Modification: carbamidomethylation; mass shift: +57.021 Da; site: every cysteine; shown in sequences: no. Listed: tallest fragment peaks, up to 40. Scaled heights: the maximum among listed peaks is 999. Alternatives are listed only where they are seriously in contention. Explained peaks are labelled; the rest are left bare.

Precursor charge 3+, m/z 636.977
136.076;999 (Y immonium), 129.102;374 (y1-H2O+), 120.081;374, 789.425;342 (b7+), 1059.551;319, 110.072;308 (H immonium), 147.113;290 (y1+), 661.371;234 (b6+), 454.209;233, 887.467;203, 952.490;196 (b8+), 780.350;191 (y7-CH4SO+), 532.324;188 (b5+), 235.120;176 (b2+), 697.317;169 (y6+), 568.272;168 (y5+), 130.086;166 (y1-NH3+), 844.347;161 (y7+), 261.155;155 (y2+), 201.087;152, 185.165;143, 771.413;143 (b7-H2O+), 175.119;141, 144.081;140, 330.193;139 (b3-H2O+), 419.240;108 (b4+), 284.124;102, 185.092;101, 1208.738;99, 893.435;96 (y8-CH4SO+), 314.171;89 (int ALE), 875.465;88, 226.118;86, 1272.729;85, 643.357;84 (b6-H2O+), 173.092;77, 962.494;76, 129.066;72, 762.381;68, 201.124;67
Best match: HPLALEQYLM[+15.9949]EGSYNK
Posterior probability: 0.99
Not ruled out: nothing close
Modifications: oxidation on M10; Elemental formula: C85H129N21O27S; Cleavages seen: 11 of 15; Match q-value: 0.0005; Neutral mass: 1907.909 Da

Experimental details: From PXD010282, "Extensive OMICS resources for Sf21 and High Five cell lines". The study covers Spodoptera frugiperda and Trichoplusia ni. Recorded for this sample: strain: Sf21; material: cells; extract: tryptic peptides, high pH reversed-phase prefractionated; method: MaxQuant Andromeda peak list, HCD FTMS. Cleaved with trypsin. Fragments with a clear isotope pattern were recalculated as singly charged ions.